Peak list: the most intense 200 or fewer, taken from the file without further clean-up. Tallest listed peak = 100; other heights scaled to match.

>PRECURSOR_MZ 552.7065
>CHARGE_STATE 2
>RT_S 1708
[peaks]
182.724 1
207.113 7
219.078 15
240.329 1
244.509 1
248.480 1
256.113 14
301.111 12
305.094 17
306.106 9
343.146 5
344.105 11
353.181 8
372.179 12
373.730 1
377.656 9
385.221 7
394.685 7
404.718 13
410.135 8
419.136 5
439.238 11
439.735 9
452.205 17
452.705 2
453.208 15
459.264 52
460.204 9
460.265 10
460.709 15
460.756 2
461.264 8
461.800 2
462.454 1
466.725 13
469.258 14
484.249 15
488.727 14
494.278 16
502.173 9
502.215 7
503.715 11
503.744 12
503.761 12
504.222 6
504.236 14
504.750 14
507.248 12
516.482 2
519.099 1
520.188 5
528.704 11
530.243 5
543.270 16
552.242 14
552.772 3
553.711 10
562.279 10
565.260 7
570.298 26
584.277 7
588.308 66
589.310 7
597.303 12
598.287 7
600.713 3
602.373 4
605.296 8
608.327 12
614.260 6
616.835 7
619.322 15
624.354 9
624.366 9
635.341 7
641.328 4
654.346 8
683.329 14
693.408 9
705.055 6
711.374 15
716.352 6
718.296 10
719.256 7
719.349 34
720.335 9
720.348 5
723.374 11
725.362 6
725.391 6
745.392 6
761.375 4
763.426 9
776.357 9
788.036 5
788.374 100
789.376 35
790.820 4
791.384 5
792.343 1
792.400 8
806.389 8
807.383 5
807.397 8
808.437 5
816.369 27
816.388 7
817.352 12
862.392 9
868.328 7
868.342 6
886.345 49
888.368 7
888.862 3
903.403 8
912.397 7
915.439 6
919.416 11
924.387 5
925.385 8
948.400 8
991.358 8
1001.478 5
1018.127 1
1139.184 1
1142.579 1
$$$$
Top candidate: SMS[Phospho]MEGNIR (99%)
Modifications: phosphorylation on S3
Mass error: -14.1 ppm
Matched intensity: 34%
Protein: Partitioning defective 3 homolog B (PARD3B, Q8TEW8)
Position in protein: 573-581
Observed mass: 1103.398 Da
Stretches of unproven order: S1-M2, G6-R9
Matched peaks:
| m/z | ion |
|---|---|
| 459.264 | y4 |
| 588.308 | y5 +E |
| 719.349 | y6 +M |
| 886.345 | y7 +S[Phospho] |
| 219.078 | b2 +SM |
| 385.221 | y3-NH3 |
| 570.298 | y5-H2O |
| 788.374 | y7-H3PO4 |
| 868.342 | y7-H2O |
| 394.685 | y7-H3PO4++ |
| 919.416 | y8-H3PO4 |
| 460.204 | y8-H3PO4++ |
| 419.136 | b4-H3PO4 |
| 301.111 | int. EGN |
| 460.265 | y4 M+1 |
| 589.310 | y5 M+1 |
| 720.348 | y6 M+1 |
| 789.376 | y7-H3PO4 M+1 |

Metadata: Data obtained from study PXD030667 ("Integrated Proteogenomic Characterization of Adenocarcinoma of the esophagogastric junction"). Source organism: Homo sapiens. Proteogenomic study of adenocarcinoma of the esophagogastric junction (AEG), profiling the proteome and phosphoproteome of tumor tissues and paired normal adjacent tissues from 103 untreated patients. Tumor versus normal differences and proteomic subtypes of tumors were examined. Proteolysis: trypsin. Instrument for these spectra: autoflex.